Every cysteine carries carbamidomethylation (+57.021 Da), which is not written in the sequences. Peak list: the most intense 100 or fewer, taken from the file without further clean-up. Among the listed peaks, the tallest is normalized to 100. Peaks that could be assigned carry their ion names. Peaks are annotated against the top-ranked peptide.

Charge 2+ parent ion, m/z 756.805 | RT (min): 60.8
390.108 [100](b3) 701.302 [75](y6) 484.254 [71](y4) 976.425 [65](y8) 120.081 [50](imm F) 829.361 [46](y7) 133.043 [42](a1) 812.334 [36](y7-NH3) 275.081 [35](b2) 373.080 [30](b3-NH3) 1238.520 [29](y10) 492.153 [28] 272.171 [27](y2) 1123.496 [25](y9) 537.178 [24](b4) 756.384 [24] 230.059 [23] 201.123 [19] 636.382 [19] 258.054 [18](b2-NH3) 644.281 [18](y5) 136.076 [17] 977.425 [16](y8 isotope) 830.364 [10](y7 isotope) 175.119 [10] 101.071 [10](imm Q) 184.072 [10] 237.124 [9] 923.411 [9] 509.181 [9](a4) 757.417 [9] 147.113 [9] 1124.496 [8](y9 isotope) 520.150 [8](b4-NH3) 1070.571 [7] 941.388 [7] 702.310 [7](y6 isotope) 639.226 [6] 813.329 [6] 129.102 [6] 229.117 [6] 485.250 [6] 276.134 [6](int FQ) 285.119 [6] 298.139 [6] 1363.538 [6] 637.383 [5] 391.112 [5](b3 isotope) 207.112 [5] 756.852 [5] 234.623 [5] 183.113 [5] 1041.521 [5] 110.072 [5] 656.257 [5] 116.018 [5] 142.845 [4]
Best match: CNDFFQGCPDRP [99%]
PTMs: only the fixed ones
Theoretical neutral mass: 1511.5922 Da
Share of listed intensity explained: 72%
Bond coverage: 8 of 11
Neutral mass: 1511.595 Da
Stretches of unproven order: C1-N2, P9-D10, R11-P12

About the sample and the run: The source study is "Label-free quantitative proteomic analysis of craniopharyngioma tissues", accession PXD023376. The material is from Homo sapiens. Label-free proteomic comparison of the two craniopharyngioma subtypes, adamantinomatous (ACP) and papillary (PCP), using frozen tumor tissue. Six ACP and six PCP tumors were each analysed by single-run LC-MS/MS to find subtype-associated protein changes. Frozen tumor tissue digested with trypsin; label-free nanoLC-MS/MS on Ultimate 3000 RSLC with EASY-Spray C18 50 cm column coupled to Q Exactive Plus, data-dependent top-15 HCD acquisition. Sample conditions: material: tumor tissue; clinical group: papillary craniopharyngioma. Digestion of the proteins employed trypsin. Fragmentation was carried out by HCD, with Q Exactive Plus as the instrument.